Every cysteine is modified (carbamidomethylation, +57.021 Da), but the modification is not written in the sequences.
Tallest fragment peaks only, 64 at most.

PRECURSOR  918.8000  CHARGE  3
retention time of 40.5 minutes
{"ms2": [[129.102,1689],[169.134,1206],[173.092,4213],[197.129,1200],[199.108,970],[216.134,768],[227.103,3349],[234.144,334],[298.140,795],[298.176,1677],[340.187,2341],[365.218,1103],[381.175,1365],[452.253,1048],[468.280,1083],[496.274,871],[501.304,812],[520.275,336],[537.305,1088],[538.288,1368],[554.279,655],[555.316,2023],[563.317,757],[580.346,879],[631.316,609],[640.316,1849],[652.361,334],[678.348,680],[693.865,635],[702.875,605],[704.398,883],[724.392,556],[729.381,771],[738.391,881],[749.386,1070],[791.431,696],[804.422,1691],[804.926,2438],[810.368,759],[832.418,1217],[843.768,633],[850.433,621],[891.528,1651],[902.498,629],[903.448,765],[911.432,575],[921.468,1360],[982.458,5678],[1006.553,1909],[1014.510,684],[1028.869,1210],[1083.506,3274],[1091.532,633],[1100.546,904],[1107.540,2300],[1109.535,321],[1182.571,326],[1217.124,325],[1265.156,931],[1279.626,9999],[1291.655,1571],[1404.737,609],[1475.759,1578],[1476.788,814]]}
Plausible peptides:
  SKPELPPGLSPEATAPVTPSRPEGGEPG (fairly high)
Formula: C120H192N32O42
Theoretical neutral mass: 2753.3872 Da
Precursor error: -3.3 ppm
Bond coverage: 10 of 27
Protein match: Partner of Y14 and mago (PYM1, Q9BRP8)
Protein positions: 55-82
Protein's organism: Homo sapiens
Residues the ladder does not order: S1-K2, P3-L5, P7-S10, P11-T14, P19-E26, P27-G28
Identified fragments: 169.13 internal-PV-CO | 173.09 y2 | 197.13 internal-PV | 199.11 b2-NH3 | 216.13 b2 | 227.10 internal-PE | 298.14 internal-PEA | 298.18 internal-LSP | 340.19 internal-PEL | 365.22 internal-LPPG | 452.25 internal-PPGLS | 468.28 internal-KPEL | 537.31 b5-H2O | 538.29 b5-NH3 | 555.32 b5 | 631.32 y13-H2O++ | 640.32 y13++ | 652.36 b6 | 693.87 b14-H2O++ | 702.88 b14++ | 729.38 b15-H2O++ | 738.39 b15++ | 902.50 b9-NH3 | 982.46 y10 | 1006.55 b10 | 1083.51 y11 | 1091.53 y23-H2O++ | 1100.55 y23++ | 1182.57 y12 | 1279.63 y13 | 1291.66 b26++ | 1404.74 b14 | 1475.76 b15

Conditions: Origin (species): Homo sapiens. Fragmentation by HCD.